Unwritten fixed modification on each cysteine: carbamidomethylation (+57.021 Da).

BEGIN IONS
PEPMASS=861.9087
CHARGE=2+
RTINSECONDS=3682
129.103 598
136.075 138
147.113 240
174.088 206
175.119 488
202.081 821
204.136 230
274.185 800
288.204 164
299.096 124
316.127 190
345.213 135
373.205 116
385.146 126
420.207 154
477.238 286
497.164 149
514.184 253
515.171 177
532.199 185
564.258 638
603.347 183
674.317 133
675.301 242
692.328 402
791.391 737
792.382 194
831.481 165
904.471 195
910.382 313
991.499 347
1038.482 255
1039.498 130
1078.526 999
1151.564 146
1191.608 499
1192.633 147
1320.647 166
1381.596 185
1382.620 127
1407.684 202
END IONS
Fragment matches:
129.103,y1-H2O+
147.113,y1+
174.088,a2+
202.081,b2+
204.136,y2+
299.096,b3-NH3+
316.127,b3+
385.146,b4-H2O+
420.207,y4+
477.238,y5+
514.184,b5-H2O+
515.171,b5-NH3+
532.199,b5+
564.258,y6+
674.317,y7-H2O+
675.301,y7-NH3+
692.328,y7+
791.391,y8+
904.471,y9+
991.499,y10+
1078.526,y11+
1191.608,y12+
1320.647,y13+
1407.684,y14+
Rank 1: NSNSEISSIVQSGSEGK
Conf.: almost certain, 99%
Theoretical neutral mass: 1721.8068 Da | Mass error: -2.3 ppm | Bonds covered: 14 of 16 | Precursor neutral mass: 1721.803 Da

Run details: Taxonomy: Rattus norvegicus. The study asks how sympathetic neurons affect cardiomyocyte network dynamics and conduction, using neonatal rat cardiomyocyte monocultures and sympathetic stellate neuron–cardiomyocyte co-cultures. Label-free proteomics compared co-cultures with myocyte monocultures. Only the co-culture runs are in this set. Sample conditions: material: neonatal cardiomyocyte and sympathetic neuron co-culture cells; treatment: co-culture with sympathetic stellate neurons. Proteins were digested with trypsin. The instrument was Q Exactive.